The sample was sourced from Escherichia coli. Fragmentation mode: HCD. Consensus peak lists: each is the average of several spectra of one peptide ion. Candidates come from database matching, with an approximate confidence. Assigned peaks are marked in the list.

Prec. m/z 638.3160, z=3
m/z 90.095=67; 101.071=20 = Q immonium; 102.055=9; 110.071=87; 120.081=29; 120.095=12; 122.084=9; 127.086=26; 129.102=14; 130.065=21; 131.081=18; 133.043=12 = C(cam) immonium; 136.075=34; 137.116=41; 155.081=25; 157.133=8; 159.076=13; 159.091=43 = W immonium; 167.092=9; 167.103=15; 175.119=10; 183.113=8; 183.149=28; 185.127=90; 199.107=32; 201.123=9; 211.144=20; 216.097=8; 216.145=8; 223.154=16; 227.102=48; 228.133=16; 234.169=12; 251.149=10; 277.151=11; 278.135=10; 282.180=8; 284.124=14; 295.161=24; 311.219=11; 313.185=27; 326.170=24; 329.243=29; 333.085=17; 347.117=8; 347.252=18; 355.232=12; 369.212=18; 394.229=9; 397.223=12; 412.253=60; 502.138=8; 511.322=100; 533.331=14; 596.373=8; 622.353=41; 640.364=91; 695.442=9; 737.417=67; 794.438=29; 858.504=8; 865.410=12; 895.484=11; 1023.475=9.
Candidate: KPLWC[Carbamidomethyl]GD[Carbamidomethyl]TGPE[Carbamidomethyl]VVQR[Carbamidomethyl]
Estimated probability: 30%
Lower-ranked matches: K[Carbamidomethyl]PLWC[Carbamidomethyl]GDTGPE[Carbamidomethyl]VVQR[Carbamidomethyl] (10%); K[Carbamidomethyl]PLWC[Carbamidomethyl]GD[Carbamidomethyl]TGPEVVQR[Carbamidomethyl] (10%)